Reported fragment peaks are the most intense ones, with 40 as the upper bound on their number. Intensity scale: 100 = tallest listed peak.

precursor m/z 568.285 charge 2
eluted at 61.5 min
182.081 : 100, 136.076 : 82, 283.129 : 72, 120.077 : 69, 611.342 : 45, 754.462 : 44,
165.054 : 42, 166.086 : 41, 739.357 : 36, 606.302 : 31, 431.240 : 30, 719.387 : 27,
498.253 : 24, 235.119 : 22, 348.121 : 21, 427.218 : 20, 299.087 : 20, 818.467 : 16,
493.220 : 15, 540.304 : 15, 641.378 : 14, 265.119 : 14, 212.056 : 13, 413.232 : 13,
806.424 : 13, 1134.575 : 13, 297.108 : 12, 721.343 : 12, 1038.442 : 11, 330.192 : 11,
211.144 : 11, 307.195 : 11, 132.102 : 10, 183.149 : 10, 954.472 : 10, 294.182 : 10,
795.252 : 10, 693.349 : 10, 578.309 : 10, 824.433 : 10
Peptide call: IPSEIAIDDY
Confidence: 0.99
Lower-ranked matches: none
Mods: none
Elemental formula: C51H78N10O19
Calculated mass: 1134.5445 Da
Explained intensity: 33%
Taxon: Homo sapiens
Residues the ladder does not order: I1-P2, S3-E4, I7-D8
Explained peaks:
182.081 : 100 <y1>, 136.076 : 82 <imm(Y)>, 283.129 : 72 <unknown>, 120.077 : 69 <unknown>, 611.342 : 45 <b6>, 754.462 : 44 <unknown>,
165.054 : 42 <unknown>, 166.086 : 41 <unknown>, 739.357 : 36 <unknown>, 606.302 : 31 <unknown>, 431.240 : 30 <unknown>, 719.387 : 27 <unknown>,
498.253 : 24 <PSEIA internal>, 235.119 : 22 <unknown>, 348.121 : 21 <unknown>, 427.218 : 20 <b4>, 299.087 : 20 <unknown>, 818.467 : 16 <unknown>,
493.220 : 15 <unknown>, 540.304 : 15 <b5>, 641.378 : 14 <unknown>, 265.119 : 14 <unknown>, 212.056 : 13 <unknown>, 413.232 : 13 <unknown>,
806.424 : 13 <unknown>, 1134.575 : 13 <unknown>, 297.108 : 12 <y2>, 721.343 : 12 <unknown>, 1038.442 : 11 <unknown>, 330.192 : 11 <unknown>,
211.144 : 11 <b2>, 307.195 : 11 <unknown>, 132.102 : 10 <unknown>, 183.149 : 10 <a2>, 954.472 : 10 <b9>, 294.182 : 10 <unknown>,
795.252 : 10 <unknown>, 693.349 : 10 <unknown>, 578.309 : 10 <unknown>, 824.433 : 10 <unknown>

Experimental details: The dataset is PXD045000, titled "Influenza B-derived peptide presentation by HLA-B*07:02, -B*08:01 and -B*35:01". Sample origin: Homo sapiens. Recorded for this sample: strain: C1R.B*35:01; material: B-lymphoblastoid cells; genotype: transfected with HLA-B*35:01; treatment: uninfected; extract: HLA class I peptides immunopurified with W6/32 antibody; fraction: pool 1. The spectra come from peptides that were not subjected to protease digestion. Data were collected on Q Exactive.